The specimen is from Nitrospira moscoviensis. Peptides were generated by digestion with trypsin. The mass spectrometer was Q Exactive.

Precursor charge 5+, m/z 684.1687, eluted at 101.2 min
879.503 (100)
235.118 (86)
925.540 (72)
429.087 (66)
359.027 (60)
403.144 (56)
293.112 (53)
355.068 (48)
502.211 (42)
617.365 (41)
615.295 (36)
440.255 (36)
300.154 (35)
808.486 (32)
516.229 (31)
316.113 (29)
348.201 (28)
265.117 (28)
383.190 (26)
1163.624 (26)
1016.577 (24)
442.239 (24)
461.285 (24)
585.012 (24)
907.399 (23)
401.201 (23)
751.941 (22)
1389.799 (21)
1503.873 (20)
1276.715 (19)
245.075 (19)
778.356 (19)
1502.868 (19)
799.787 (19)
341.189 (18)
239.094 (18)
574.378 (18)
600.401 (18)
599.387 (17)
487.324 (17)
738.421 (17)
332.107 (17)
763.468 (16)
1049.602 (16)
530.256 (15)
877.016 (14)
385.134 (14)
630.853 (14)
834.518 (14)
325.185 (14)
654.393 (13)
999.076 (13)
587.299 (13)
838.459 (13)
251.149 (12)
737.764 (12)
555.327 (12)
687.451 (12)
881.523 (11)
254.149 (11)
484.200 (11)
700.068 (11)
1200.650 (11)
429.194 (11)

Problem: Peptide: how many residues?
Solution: The peptide has 30 residues.

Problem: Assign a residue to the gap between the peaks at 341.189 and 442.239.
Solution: Observed 101.050, residue mass 101.048, matched to threonine (T).

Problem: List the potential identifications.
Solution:
1. VSDEAIYEIGEITFPHIIIIFHPQVITHGK (very strong, 99%)

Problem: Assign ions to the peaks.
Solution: y3 = 341.189, y4 = 442.239, y5 = 555.327, y6 = 654.393, y8 = 879.503, y8^2 = 440.255, y9 = 1016.577, y10 = 1163.624, y11 = 1276.715, y12 = 1389.799, y13 = 1502.868, y13^2 = 751.941, y14^2 = 808.486, y15^2 = 877.016, y15^3 = 585.012, y16^2 = 925.540, y16^3 = 617.365, y17^2 = 999.076, y18^2 = 1049.602, y18^3 = 700.068, y19^3 = 737.764, y21^3 = 799.787, b5 = 502.211, b6 = 615.295, b7 = 778.356, b8 = 907.399, b5-H2O = 484.200, a6 = 587.299, internal PH = 235.118, internal DE = 245.075, internal HI = 251.149, internal YE-CO = 265.117, internal YE = 293.112, internal EIG = 300.154, internal DEA = 316.113, internal PQV = 325.185, internal SDE = 332.107, internal PHI = 348.201, internal GEIT = 401.201, internal SDEA = 403.144, internal DEAI = 429.194, internal PHII = 461.285, internal IIIF = 487.324, internal PHIIII = 687.451, y13 iso1 = 1503.873